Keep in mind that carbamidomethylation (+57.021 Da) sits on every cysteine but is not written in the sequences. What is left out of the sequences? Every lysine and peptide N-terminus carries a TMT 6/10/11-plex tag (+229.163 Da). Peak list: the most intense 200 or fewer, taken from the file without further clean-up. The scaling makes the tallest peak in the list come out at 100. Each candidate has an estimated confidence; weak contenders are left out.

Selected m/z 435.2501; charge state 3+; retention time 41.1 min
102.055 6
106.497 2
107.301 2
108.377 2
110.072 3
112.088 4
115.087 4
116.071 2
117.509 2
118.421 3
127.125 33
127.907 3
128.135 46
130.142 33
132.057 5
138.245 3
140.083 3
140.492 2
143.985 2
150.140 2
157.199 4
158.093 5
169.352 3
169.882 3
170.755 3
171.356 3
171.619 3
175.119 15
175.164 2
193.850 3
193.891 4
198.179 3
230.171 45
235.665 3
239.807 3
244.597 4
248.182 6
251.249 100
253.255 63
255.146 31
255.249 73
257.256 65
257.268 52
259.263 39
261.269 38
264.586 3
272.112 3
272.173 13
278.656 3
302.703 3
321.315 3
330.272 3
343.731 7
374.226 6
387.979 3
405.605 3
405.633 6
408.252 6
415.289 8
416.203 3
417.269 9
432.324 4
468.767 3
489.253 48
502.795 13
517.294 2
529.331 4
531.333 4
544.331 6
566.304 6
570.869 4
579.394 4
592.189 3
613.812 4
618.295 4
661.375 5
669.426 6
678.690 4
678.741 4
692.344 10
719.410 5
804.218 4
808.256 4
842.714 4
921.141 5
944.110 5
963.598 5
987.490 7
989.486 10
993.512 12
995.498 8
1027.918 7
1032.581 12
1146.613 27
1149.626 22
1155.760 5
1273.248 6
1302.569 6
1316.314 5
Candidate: SGDEGKPR
Certainty: highly likely
Next best: nothing close
Elemental formula: C49[13C]8H96N14[15N]2O18; Precursor error: -1.0 ppm; Matched intensity: 29%; Cleavages seen: 5 of 7; Protein: Methenyltetrahydrofolate synthase domain-containing protein (MGAL_10B085656, A0A8B6HRA5); Residues: 393-400; Organism: Mytilus galloprovincialis; Residues whose order the peaks leave open: S1-G2, G5-K6
Annotated peaks: 102.055 is immonium E, 112.088 is immonium R-NH3, 127.125 is tag reporter, 128.135 is tag reporter, 130.142 is tag reporter, 158.093 is y(1)-NH3, 175.119 is y(1), 230.171 is whole tag, 255.146 is y(2)-NH3, 272.173 is y(2), 343.731 is y(4)²⁺, 374.226 is b(2), 408.252 is y(5)²⁺, 489.253 is b(3), 618.295 is b(4), 669.426 is y(4)-NH3, 1032.581 is b(6)

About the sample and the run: Material from Mytilus galloprovincialis was analysed. The sample: material: oocytes; multiplexed conditions: seawater control, DMSO 1.5 M, ethylene glycol 1.5 M, each cryoprotectant with flash freezing or monitored slow freezing; fraction: 3. Enzymatic digestion was performed using trypsin. Acquisition was done on LTQ Orbitrap Elite.